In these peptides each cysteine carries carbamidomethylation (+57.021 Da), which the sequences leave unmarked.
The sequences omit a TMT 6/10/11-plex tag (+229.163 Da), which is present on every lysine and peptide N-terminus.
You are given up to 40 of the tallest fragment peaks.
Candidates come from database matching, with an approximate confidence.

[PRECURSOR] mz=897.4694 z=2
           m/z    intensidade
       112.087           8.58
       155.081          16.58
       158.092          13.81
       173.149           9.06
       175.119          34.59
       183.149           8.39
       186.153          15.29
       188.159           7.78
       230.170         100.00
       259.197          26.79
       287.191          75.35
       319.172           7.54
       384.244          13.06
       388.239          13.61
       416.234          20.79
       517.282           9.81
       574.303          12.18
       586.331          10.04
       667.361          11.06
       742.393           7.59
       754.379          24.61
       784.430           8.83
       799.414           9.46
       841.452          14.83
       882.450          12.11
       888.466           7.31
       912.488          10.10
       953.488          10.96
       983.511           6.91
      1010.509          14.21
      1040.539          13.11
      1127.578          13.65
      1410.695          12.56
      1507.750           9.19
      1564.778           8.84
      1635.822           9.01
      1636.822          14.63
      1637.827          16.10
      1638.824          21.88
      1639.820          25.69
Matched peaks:
- y1, 175.119
- y3, 319.172
- y6, 586.331
- y8, 784.430
- y9, 841.452
- y10, 912.488
- y12, 1040.539
- y13, 1127.578
- y16, 1410.695
- y17, 1507.750
- b1, 287.191
- b2, 384.244
- b5, 667.361
- b8, 882.450
- b9, 953.488
- b10, 1010.509
- y1-NH3, 158.092
- a1, 259.197
- precursor-H2O++, 888.466
- int. PG, 155.081
- immonium R-NH3, 112.087
- intact tag, 230.170
Call: GPPGESGAAGPTGPIGSR (0.99)
PTMs: only the fixed ones
Elemental formula: C73[13C]4H125N22[15N]O26
Calculated mass: 1792.9271 Da
Bond coverage: 10 of 17
Protein's organism: Homo sapiens
Measured neutral mass: 1792.924 Da
Stretches of unproven order: P3-E5, G7-A8, P11-T12, G13-I15, G16-S17

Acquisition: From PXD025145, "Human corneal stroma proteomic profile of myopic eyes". The sample was obtained from Homo sapiens. Conditions of this sample: run type: fraction series; material: corneal stroma tissue (surgical lenticule); clinical group: myopia; tmt channels: low myopia (3 pools) and high myopia (3 pools); fraction: fraction 5. For digestion, trypsin was used. Peptides were fragmented with HCD and the spectra were recorded on Q Exactive.